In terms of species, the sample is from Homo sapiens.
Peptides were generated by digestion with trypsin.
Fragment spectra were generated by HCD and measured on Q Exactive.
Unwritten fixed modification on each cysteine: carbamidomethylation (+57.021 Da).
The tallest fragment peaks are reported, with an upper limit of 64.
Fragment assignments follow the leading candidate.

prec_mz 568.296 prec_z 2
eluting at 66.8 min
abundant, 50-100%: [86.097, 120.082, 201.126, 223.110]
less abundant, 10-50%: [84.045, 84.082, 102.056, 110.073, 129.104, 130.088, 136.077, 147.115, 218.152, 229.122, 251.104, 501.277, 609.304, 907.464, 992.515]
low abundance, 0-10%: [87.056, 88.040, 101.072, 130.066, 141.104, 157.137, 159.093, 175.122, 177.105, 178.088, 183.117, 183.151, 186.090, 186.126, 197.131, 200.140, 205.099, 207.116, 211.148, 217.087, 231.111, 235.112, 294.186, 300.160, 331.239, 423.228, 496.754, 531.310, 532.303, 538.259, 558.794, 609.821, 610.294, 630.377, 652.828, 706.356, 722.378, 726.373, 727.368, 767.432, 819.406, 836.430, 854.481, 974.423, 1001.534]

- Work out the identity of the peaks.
  86.097,imm(L/I)
120.082,imm(F)
201.126,a2
129.104,y1-H2O
907.464,y8
147.115,y1
229.122,b2
84.082,imm(K-NH3)
609.304,y5
102.056,imm(E)
84.045,imm(E-H2O)
130.088,y1-NH3
836.430,y7
87.056,imm(N)
294.186,y2
538.259,y4
300.160,b3
88.040,a1
722.378,y6
186.090,AN internal
819.406,y7-NH3
423.228,y3

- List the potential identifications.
  DIANLADEFK (high, 99%)

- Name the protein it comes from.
  Aconitate hydratase, mitochondrial (ACO2, Q99798), residues 314 to 323.

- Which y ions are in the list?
  y1, y2, y3, y4, y5, y6, y7 and y8.

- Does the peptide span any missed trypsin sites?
  No site was missed.

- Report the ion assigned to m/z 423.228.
  The peak at m/z 423.228 is assigned to y3, which represents the last 3 residues (EFK), charge 1+.